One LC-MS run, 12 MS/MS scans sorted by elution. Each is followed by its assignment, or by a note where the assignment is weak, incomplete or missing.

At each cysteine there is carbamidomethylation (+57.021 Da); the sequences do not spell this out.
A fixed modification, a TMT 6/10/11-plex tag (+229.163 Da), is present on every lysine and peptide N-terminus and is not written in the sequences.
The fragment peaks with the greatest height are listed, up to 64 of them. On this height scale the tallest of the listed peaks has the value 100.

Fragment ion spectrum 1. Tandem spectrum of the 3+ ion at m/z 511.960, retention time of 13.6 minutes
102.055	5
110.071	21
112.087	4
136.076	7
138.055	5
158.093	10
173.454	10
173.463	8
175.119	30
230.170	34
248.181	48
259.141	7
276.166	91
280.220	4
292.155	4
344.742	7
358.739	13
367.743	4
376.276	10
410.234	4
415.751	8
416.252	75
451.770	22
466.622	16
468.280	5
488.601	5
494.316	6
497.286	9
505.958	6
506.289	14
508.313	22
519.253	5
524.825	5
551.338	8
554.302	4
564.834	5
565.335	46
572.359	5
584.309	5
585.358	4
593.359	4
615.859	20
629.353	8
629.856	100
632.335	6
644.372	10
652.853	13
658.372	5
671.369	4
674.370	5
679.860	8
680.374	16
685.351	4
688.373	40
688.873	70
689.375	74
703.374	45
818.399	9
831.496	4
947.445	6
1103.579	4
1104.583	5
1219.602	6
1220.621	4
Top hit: KEDALNETR
ID confidence: confident
Monoisotopic mass: 1532.8564 Da
Backbone bonds with an ion: 8 of 8
Protein's organism: Homo sapiens
Measured neutral mass: 1532.858 Da
Marked peaks: b7^2+ 629.856 | y2 276.166 | b3^2+ 416.252 | b6^2+ 565.335 | y6 703.374 | whole tag 230.170 | y1 175.119 | b4^2+ 451.770 | b5^2+ 508.313 | b8^2+ 680.374 | parent-NH3^3+ 506.289 | b2^2+ 358.739 | y1-NH3 158.093 | y7 818.399 | y2-NH3 259.141 | parent-H2O^3+ 505.958 | y8 947.445 | y5 632.335 | y4 519.253 | immonium E 102.055 | b8-H2O^2+ 671.369 | immonium R-NH3 112.087 | b3 831.496

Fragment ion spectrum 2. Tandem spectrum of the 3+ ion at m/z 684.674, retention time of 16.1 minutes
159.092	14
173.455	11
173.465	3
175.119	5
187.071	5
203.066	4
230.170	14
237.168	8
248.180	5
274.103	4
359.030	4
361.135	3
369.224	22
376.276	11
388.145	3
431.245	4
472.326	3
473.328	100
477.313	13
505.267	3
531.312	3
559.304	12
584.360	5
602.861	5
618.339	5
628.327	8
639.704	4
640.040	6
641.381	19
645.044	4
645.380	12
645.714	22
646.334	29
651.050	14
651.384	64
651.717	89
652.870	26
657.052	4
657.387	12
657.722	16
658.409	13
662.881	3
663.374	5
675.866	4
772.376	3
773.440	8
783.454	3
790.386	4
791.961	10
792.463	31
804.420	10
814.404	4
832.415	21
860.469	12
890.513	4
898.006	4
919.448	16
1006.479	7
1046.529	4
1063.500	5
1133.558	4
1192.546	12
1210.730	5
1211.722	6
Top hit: GGSQSWSSGESDGQPK
ID confidence: confident
Monoisotopic mass: 2050.9962 Da
Backbone bonds with an ion: 12 of 15
Protein's organism: Homo sapiens
Measured neutral mass: 2051.000 Da
Marked peaks: y2 473.328 | b5 646.334 | b6 832.415 | y4-NH3 641.381 | b7 919.448 | immonium W 159.092 | whole tag 230.170 | y4 658.409 | b4 559.304 | y6 860.469 | b10 1192.546 | y1 376.276 | a6 804.420 | y2^2+ 237.168 | y5 773.440 | b5-H2O 628.327 | b8 1006.479 | a5 618.339 | y3-NH3 584.360 | b9 1063.500 | SGE internal 274.103 | b6-H2O 814.404 | y8 1046.529 | y9 1133.558 | b3 431.245 | SDGQ internal 388.145 | a4 531.312 | SSGE internal 361.135

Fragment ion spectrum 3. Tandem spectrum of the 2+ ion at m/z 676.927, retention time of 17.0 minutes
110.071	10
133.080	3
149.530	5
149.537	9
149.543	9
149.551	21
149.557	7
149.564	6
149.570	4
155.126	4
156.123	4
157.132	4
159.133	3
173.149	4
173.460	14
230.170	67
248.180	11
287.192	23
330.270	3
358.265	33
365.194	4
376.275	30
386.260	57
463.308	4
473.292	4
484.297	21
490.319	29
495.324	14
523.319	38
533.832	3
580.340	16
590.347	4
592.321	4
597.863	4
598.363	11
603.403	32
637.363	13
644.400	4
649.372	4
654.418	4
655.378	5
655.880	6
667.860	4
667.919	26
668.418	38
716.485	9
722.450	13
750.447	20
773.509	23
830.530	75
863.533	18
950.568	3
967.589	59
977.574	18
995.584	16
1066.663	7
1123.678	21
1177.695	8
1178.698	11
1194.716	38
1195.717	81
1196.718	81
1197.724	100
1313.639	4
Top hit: GVHGGLINK
ID confidence: leaning
Close rivals: GVHGGILNK (doubtful)
Measured neutral mass: 1351.839 Da
Marked peaks, taking the likeliest candidate: y6 830.530 | whole tag 230.170 | y7 967.589 | b2 386.260 | b3 523.319 | parent-H2O^2+ isotope 668.418 | a2 358.265 | y3 603.403 | y1 376.275 | y2 490.319 | parent-H2O^2+ 667.919 | y5 773.509 | b1 287.192 | y7^2+ 484.297 | b6 750.447 | b8 977.574 | b7 863.533 | b4 580.340 | a3 495.324 | b5 637.363 | a6 722.450 | immonium H 110.071 | y4 716.485 | y8 1066.663 | y2-NH3 473.292 | HGGL internal 365.194 | y7-NH3 950.568 | y8^2+ 533.832

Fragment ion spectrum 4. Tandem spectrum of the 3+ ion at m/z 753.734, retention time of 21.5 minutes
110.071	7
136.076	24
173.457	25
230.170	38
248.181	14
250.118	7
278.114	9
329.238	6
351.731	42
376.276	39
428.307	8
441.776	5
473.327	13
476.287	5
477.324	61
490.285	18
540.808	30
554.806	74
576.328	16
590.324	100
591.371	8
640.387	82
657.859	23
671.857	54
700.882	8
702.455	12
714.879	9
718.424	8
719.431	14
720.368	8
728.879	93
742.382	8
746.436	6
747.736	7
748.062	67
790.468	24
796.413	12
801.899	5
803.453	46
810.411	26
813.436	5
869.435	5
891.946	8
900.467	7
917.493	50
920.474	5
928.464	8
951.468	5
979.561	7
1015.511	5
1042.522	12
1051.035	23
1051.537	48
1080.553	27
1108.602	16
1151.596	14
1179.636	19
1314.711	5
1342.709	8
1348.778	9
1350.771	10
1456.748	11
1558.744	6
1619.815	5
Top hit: KDYNEAYNYYTK
ID confidence: confident
Monoisotopic mass: 2258.1828 Da
Backbone bonds with an ion: 9 of 11
Protein's organism: Homo sapiens
Measured neutral mass: 2258.180 Da
Marked peaks: b6^2+ 590.324 | b8^2+ 728.879 | y3 640.387 | b5^2+ 554.806 | parent-NH3^3+ 748.062 | y2 477.324 | b7^2+ 671.857 | y5 917.493 | y4 803.453 | b2^2+ 351.731 | y1 376.276 | whole tag 230.170 | y6 1080.553 | b9^2+ 810.411 | immonium Y 136.076 | b6 1179.636 | b4^2+ 490.285 | b5 1108.602 | y7 1151.596 | b2 702.455 | b8 1456.748 | YN internal 278.114 | b8-NH3^2+ 720.368 | b10^2+ 891.946 | b7 1342.709 | parent-H2O^3+ 747.736 | y5-NH3 900.467 | b4 979.561 | YN-CO internal 250.118 | a7 1314.711 | b9-NH3^2+ 801.899 | b9 1619.815

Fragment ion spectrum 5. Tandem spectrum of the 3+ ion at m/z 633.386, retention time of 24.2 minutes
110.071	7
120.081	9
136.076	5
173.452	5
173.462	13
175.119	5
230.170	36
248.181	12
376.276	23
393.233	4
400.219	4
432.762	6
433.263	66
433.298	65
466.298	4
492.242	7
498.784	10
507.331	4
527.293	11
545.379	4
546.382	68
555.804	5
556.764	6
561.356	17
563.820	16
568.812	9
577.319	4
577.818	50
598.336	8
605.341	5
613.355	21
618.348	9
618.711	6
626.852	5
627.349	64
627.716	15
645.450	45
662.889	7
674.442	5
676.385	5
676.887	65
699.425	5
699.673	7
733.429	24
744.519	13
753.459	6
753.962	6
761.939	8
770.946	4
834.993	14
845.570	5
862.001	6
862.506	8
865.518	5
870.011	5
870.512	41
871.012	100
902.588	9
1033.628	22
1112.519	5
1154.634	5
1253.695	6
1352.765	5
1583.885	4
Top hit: YKDMGTVVLGK
ID confidence: confident
Monoisotopic mass: 1897.1315 Da
Backbone bonds with an ion: 9 of 10
Measured neutral mass: 1897.136 Da
Marked peaks: y3 546.382 | b3^2+ 433.263 | b8^2+ 676.887 | y2 433.298 | b7^2+ 627.349 | b6^2+ 577.818 | y4 645.450 | whole tag 230.170 | b9^2+ 733.429 | y1 376.276 | y8 1033.628 | y5 744.519 | b5^2+ 527.293 | b4^2+ 498.784 | b7-H2O^2+ 618.348 | y7 902.588 | b6-H2O^2+ 568.812 | b10^2+ 761.939 | b7 1253.695 | y10^2+ isotope 753.962 | y10^2+ 753.459 | b3 865.518 | y6 845.570 | immonium Y 136.076 | b8 1352.765 | b6 1154.634 | b1 393.233

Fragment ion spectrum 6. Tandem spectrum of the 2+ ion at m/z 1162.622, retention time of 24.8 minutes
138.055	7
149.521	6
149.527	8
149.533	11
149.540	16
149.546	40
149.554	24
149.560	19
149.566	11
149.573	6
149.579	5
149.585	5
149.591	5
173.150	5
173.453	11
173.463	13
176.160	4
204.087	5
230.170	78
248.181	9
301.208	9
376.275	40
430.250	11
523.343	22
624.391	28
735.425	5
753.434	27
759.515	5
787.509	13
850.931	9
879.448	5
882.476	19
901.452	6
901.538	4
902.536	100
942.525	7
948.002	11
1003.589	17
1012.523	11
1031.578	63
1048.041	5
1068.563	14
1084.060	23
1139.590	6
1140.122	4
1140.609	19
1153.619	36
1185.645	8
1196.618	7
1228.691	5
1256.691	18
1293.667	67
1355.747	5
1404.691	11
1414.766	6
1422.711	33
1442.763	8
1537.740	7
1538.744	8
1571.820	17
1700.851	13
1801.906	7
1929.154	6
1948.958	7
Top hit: AEKDEPGAWEETFK
ID confidence: confident
Monoisotopic mass: 2323.2305 Da
Backbone bonds with an ion: 13 of 13
Protein's organism: Homo sapiens
Measured neutral mass: 2323.229 Da
Marked peaks: b4 902.536 | whole tag 230.170 | y9 1293.667 | b5 1031.578 | y1 376.275 | parent-H2O^2+ 1153.619 | y10 1422.711 | y3 624.391 | y4 753.434 | y2 523.343 | y5 882.476 | b8 1256.691 | b10 1571.820 | a5 1003.589 | y6 1068.563 | b3 787.509 | b11 1700.851 | y13^2+ 1012.523 | y12^2+ 948.002 | b2 430.250 | y10-H2O 1404.691 | b1 301.208 | b11^2+ 850.931 | b7 1185.645 | y11 isotope 1538.744 | b9 1442.763 | y11 1537.740 | y8 1196.618 | b13 1948.958 | b12 1801.906 | b12^2+ 901.452 | a9 1414.766 | y7 1139.590 | a8 1228.691 | a3 759.515 | y4-H2O 735.425

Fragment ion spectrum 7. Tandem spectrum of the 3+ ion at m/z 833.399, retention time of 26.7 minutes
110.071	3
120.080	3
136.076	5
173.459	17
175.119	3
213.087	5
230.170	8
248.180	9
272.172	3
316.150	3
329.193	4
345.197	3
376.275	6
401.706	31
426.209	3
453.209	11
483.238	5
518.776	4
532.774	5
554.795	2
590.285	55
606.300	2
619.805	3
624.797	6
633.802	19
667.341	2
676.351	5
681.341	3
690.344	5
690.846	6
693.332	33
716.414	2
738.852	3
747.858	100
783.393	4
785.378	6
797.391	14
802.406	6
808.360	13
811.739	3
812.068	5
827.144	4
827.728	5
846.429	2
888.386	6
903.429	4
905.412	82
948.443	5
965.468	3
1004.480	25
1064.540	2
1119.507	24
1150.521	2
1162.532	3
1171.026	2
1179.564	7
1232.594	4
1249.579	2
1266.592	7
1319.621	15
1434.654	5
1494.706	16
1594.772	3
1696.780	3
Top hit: DRWDYVDSIDVPDSYNGPR
ID confidence: confident
Monoisotopic mass: 2497.1713 Da
Backbone bonds with an ion: 15 of 18
Protein's organism: Homo sapiens
Measured neutral mass: 2497.175 Da
Marked peaks: b10^2+ 747.858 | y8 905.412 | b7^2+ 590.285 | y6 693.332 | b4^2+ 401.706 | y9 1004.480 | y10 1119.507 | b8^2+ 633.802 | b10 1494.706 | y12 1319.621 | b11^2+ 797.391 | y7 808.360 | y8^2+ 453.209 | whole tag 230.170 | b7 1179.564 | b8 1266.592 | b8-H2O^2+ 624.797 | y8-NH3 888.386 | b9^2+ isotope 690.846 | b4 802.406 | b4-NH3 785.378 | b5-NH3 948.443 | b9^2+ 690.344 | immonium Y 136.076 | parent-NH3^3+ 827.728 | PD internal 213.087 | b5^2+ 483.238 | y13 1434.654 | b6^2+ 532.774 | y11 1232.594 | b13^2+ 903.429 | y3 329.193 | y15 1696.780 | y1 175.119 | y4-NH3 426.209 | b10-H2O^2+ 738.852 | b1 345.197 | b9-H2O^2+ 681.341 | y2 272.172 | b5 965.468 | DSI internal 316.150 | b18^2+ 1162.532 | b6 1064.540 | b8-NH3 1249.579 | y5 606.300

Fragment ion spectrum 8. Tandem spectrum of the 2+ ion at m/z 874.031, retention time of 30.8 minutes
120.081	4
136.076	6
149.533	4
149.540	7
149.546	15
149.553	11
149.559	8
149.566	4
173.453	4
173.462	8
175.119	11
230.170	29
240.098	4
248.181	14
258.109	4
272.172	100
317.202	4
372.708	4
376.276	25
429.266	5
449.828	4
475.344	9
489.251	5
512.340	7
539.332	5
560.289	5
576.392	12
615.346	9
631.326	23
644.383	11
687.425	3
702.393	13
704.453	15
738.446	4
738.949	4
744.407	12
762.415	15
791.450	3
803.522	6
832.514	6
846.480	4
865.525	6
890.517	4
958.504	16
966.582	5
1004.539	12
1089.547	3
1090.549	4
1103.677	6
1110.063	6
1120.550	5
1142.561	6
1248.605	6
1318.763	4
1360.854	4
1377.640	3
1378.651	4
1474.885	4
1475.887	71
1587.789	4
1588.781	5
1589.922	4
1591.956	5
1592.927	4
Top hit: SIVDFVLKDPR
ID confidence: confident
Monoisotopic mass: 1746.0446 Da
Backbone bonds with an ion: 7 of 10
Protein's organism: Homo sapiens
Measured neutral mass: 1746.047 Da
Marked peaks: y2 272.172 | b9 1475.887 | whole tag 230.170 | b4 644.383 | y1 175.119 | y7 1103.677 | b6 890.517 | b1 317.202 | immonium F 120.081 | b9^2+ isotope 738.949 | b8 1360.854 | b9^2+ 738.446 | b5 791.450

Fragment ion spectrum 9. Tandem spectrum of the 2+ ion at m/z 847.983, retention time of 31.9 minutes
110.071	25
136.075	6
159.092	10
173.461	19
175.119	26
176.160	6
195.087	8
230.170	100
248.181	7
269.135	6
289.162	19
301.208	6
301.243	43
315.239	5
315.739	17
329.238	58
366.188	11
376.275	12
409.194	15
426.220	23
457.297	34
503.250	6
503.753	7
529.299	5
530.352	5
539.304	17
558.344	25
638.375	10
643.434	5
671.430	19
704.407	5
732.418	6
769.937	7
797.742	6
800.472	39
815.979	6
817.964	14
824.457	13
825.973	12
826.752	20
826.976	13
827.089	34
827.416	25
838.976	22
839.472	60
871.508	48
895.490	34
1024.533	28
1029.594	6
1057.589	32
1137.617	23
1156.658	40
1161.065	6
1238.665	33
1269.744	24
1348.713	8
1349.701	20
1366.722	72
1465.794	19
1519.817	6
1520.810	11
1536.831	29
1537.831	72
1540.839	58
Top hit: VQTLEAWVIHGGR
ID confidence: confident
Monoisotopic mass: 1693.9467 Da
Backbone bonds with an ion: 12 of 12
Protein's organism: Homo sapiens
Measured neutral mass: 1693.951 Da
Marked peaks: whole tag 230.170 | y12 1366.722 | parent-NH3^2+ 839.472 | b1 329.238 | b6 871.508 | a1 301.243 | b8 1156.658 | b5 800.472 | y8 895.490 | b2 457.297 | y11 1238.665 | b7 1057.589 | y9 1024.533 | y1 175.119 | immonium H 110.071 | b3 558.344 | b9 1269.744 | y4 426.220 | y10 1137.617 | parent-H2O^2+ 838.976 | y12-NH3 1349.701 | y3 289.162 | b4 671.430 | y5 539.304 | y4-NH3 409.194 | y7 824.457 | y6 638.375 | immonium W 159.092 | y12-H2O 1348.713 | HG internal 195.087 | a7 1029.594 | b11^2+ 732.418 | a3 530.352 | a4 643.434

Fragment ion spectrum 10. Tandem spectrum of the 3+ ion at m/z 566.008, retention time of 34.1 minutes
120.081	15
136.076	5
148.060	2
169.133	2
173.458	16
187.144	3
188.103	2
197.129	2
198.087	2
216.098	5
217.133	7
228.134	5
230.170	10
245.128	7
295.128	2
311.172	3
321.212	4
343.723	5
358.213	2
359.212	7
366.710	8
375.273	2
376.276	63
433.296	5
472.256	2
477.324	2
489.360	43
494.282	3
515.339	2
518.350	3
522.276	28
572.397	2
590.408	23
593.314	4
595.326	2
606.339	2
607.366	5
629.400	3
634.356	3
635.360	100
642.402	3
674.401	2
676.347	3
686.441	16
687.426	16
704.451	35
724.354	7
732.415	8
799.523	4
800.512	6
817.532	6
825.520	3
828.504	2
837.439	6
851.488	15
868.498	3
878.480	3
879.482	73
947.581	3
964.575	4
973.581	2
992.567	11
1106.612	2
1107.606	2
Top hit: EYLPFLNTLK
ID confidence: confident
Monoisotopic mass: 1695.0013 Da
Backbone bonds with an ion: 9 of 9
Protein's organism: Homo sapiens
Measured neutral mass: 1695.002 Da
Marked peaks: b3 635.360 | b5 879.482 | y1 376.276 | y2 489.360 | y4 704.451 | b2 522.276 | y3 590.408 | y4-NH3 687.426 | y4-H2O 686.441 | immonium F 120.081 | a5 851.488 | b6 992.567 | whole tag 230.170 | b4 732.415 | b1 359.212 | PF-CO internal 217.133 | PF internal 245.128 | y5-NH3 800.512 | y5 817.532 | a3 607.366 | immonium Y 136.076 | NT internal 216.098 | LN internal 228.134 | y4-H2O^2+ 343.723 | a6 964.575 | y5-H2O 799.523 | a2 494.282 | y6-NH3 947.581 | NT-CO internal 188.103 | PFLN internal 472.256 | NT-H2O internal 198.087 | b7 isotope 1107.606 | y3-H2O 572.397 | b7 1106.612 | LPF internal 358.213

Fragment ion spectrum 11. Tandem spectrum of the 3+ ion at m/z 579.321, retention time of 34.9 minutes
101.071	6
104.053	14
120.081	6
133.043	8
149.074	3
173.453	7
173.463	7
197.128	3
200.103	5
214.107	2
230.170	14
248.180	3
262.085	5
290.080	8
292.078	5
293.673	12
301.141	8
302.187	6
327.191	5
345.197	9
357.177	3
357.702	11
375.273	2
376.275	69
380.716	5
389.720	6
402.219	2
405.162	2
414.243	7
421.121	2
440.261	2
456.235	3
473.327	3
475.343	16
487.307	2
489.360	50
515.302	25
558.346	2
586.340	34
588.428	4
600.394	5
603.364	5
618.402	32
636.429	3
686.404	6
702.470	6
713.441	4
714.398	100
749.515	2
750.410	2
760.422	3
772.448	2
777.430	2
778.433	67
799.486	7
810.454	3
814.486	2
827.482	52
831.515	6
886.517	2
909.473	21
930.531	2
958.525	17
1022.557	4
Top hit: DGLAQLMCELK
ID confidence: confident
Monoisotopic mass: 1734.9414 Da
Backbone bonds with an ion: 10 of 10
Protein's organism: Homo sapiens
Measured neutral mass: 1734.941 Da
Marked peaks: b5 714.398 | y1 376.275 | y4 778.433 | b6 827.482 | y2 489.360 | b4 586.340 | y3 618.402 | b3 515.302 | y5 909.473 | b7 958.525 | whole tag 230.170 | immonium M 104.053 | b1 345.197 | immonium C(cam) 133.043 | CE internal 290.080 | a6 799.486 | y4^2+ 389.720 | a5 686.404 | immonium Q 101.071 | CE-CO internal 262.085 | y3-H2O 600.394 | AQ internal 200.103 | MC internal 292.078 | y4-H2O^2+ 380.716 | y6 1022.557 | y4-H2O 760.422 | b6-NH3 810.454 | a3 487.307 | a4 558.346 | b2 402.219 | LMC internal 405.162 | MCE internal 421.121 | a7 930.531

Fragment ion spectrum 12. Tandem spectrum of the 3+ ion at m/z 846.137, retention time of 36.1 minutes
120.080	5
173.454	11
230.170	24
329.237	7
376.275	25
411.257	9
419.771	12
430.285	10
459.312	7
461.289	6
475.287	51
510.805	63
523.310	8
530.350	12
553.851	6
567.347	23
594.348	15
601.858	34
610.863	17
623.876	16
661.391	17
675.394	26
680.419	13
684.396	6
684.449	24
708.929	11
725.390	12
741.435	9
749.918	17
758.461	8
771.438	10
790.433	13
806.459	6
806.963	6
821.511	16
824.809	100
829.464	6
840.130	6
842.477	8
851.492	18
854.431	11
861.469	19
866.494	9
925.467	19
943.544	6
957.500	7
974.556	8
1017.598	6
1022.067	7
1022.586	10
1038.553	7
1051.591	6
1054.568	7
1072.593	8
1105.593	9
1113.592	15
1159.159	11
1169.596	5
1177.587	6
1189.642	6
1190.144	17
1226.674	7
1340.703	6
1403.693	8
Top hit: LLVEHQAISFMLAEMAM[Oxidation]K
ID confidence: fairly confident
Monoisotopic mass: 2535.3669 Da
Backbone bonds with an ion: 14 of 17
Protein's organism: Homo sapiens
Measured neutral mass: 2535.389 Da
Marked peaks: b7^2+ 510.805 | b6^2+ 475.287 | b9-H2O^2+ 601.858 | b10-H2O^2+ 675.394 | y1 376.275 | whole tag 230.170 | b4 684.449 | b8^2+ 567.347 | y6-CH4SO 861.469 | y6 925.467 | y4-CH4SO 661.391 | b11^2+ 749.918 | b9^2+ 610.863 | b5 821.511 | y3 594.348 | y5-CH4SO 790.433 | y3-CH4SO 530.350 | y4 725.390 | y5 854.431 | y8-CH4SO 1105.593 | b5^2+ 411.257 | y7-CH4SO 974.556 | y10 1403.693 | y2 523.310 | y7 1038.553 | y2-CH4SO 459.312 | parent-H2O^3+ 840.130 | b12^2+ isotope 806.963 | b10^2+ 684.396 | b12^2+ 806.459 | y8 1169.596 | immonium F 120.080

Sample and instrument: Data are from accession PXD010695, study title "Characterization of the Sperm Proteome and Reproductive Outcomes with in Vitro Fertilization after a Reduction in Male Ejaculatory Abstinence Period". Material from Homo sapiens was analysed. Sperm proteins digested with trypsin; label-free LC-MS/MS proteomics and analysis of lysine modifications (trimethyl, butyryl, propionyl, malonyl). Sample details: material: sperm from semen; clinical group: normal. enzyme=trypsin. Instrument: Orbitrap Fusion (fragmentation by HCD).